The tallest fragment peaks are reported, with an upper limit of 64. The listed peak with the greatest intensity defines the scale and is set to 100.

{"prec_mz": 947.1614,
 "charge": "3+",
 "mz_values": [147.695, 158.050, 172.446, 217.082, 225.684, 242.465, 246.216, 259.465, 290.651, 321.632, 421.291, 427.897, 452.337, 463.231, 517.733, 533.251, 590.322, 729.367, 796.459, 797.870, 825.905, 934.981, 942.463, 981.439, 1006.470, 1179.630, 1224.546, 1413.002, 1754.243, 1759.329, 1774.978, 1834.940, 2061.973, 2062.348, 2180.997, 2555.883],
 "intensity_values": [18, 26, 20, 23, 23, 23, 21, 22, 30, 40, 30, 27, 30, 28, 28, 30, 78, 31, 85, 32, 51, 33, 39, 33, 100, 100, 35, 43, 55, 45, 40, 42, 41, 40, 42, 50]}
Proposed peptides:
* LPLSNSALPSQALGGVASGLGMQNLNSSR, tentative
Observed mass: 2838.462 Da
Fragment ions: 1006.470 y9, 1179.630 b12, 796.459 b8, 463.231 y4

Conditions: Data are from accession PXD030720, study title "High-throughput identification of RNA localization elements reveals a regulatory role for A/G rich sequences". The sample material stems from Mus musculus. Sample details: material: RNA pull-down eluate from differentiated neuronal cell lysate; extract: desthiobiotinylated RNA affinity purification. The peptides come from proteins digested with trypsin. The spectra were recorded on Q Exactive HF. Peaks come from MaxQuant's processed lists, in which most multiply charged fragments are given as 1+.